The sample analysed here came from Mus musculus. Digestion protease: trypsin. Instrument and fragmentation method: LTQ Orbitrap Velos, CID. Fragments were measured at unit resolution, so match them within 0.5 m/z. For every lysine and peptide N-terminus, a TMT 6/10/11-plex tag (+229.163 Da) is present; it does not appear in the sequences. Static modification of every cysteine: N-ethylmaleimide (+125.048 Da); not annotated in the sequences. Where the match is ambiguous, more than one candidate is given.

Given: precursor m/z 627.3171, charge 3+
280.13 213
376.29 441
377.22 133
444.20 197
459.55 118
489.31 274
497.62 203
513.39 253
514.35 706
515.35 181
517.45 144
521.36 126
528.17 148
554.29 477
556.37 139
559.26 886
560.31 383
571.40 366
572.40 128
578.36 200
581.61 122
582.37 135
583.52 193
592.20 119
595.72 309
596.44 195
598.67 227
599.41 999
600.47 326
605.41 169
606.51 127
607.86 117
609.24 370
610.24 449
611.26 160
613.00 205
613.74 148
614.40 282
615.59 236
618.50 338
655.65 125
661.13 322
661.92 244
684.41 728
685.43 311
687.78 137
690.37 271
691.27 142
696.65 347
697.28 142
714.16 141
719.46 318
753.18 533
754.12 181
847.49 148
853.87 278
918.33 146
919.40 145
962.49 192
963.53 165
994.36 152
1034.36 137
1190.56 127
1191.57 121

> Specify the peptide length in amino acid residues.
12 amino acid residues.

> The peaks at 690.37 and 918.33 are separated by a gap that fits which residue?
The gap equals 227.96 and corresponds to cysteine (C) with N-ethylmaleimide, which has a residue mass of 228.06.

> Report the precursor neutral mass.
M = (m/z − 1.00728) × 3 = 1878.929 Da.

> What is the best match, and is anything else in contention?
#1 DLLLYDCMPWTR - firm, 99%

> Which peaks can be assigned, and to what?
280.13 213 y4²⁺
376.29 441 ?
377.22 133 ?
444.20 197 y3-H2O
459.55 118 y6²⁺
489.31 274 ?
497.62 203 ?
513.39 253 ?
514.35 706 ?
515.35 181 ?
517.45 144 y7²⁺
521.36 126 ?
528.17 148 ?
554.29 477 ?
556.37 139 ?
559.26 886 y4
560.31 383 y4 iso1
571.40 366 b3
572.40 128 b3 iso1
578.36 200 ?
581.61 122 ?
582.37 135 ?
583.52 193 ?
592.20 119 ?
595.72 309 b7²⁺
596.44 195 ?
598.67 227 y8²⁺
599.41 999 ?
600.47 326 ?
605.41 169 ?
606.51 127 ?
607.86 117 ?
609.24 370 ?
610.24 449 ?
611.26 160 ?
613.00 205 ?
613.74 148 ?
614.40 282 ?
615.59 236 ?
618.50 338 ?
655.65 125 y9²⁺
661.13 322 b8²⁺
661.92 244 ?
684.41 728 b4
685.43 311 b4 iso1
687.78 137 ?
690.37 271 y5
691.27 142 y5 iso1
696.65 347 ?
697.28 142 ?
714.16 141 ?
719.46 318 ?
753.18 533 ?
754.12 181 ?
847.49 148 b5
853.87 278 b11²⁺
918.33 146 y6
919.40 145 ?
962.49 192 b6
963.53 165 ?
994.36 152 ?
1034.36 137 ?
1190.56 127 b7
1191.57 121 ?